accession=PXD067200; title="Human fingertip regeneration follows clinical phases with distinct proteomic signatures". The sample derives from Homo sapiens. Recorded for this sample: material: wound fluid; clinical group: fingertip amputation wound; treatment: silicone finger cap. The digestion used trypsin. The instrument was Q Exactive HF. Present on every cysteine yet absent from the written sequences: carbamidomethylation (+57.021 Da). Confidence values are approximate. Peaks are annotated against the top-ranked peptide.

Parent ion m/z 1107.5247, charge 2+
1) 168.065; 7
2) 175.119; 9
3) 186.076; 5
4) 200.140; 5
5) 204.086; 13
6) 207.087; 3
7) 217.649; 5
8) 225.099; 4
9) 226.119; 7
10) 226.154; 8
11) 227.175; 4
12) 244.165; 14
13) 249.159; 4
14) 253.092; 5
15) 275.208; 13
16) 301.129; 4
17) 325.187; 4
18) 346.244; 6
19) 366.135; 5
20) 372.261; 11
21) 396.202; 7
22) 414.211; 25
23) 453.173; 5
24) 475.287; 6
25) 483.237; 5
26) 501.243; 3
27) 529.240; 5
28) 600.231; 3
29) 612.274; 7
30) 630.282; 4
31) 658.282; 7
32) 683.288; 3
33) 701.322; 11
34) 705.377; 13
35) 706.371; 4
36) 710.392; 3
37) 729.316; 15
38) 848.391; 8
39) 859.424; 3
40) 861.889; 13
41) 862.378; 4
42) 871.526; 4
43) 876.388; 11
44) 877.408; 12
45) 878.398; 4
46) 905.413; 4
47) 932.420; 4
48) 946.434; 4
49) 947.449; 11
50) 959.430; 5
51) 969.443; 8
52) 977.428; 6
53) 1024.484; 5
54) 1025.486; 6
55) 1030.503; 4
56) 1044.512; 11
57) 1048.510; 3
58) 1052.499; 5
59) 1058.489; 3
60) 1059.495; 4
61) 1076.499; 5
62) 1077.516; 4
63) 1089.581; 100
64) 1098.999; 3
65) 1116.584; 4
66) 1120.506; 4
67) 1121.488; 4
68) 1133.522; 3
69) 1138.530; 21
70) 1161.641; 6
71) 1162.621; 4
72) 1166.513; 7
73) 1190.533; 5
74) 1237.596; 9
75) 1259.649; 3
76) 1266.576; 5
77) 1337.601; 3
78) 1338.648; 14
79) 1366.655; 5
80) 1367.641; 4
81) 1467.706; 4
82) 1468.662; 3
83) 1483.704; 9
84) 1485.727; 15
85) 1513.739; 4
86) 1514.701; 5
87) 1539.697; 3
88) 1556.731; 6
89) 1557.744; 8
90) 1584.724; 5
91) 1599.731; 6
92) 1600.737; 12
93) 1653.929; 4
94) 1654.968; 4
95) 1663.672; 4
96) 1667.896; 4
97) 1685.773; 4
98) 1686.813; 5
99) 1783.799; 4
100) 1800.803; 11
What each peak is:
ion	m/z
a2	249.159
y2	275.208
y3	346.244
b3-H2O	396.202
b3	414.211
HS[Formyl]EA internal	453.173
y4	475.287
a4	501.243
b4	529.240
a5	630.282
b5	658.282
a6	701.322
y6	705.377
b6	729.316
a7	848.391
y8-H2O	859.424
b7	876.388
y8	877.408
b8-H2O	959.430
y17++	969.443
b8	977.428
y9	1024.484
y9 isotope	1025.486
a9	1048.510
b9-H2O	1058.489
b9-H2O isotope	1059.495
b9	1076.499
prec-NH3++	1098.999
y10-H2O	1120.506
y10-NH3	1121.488
y10	1138.530
b10	1190.533
y11	1237.596
b11	1337.601
y12	1338.648
y13-H2O	1467.706
y13-NH3	1468.662
y13	1485.727
y14-NH3	1539.697
y14	1556.731
y14 isotope	1557.744
y15	1685.773
y16-NH3	1783.799
y16	1800.803
Candidates: {"LYHS[Formyl]EAFTVNFGDTEEAKK": "75%"}
Observed mass: 2213.035 Da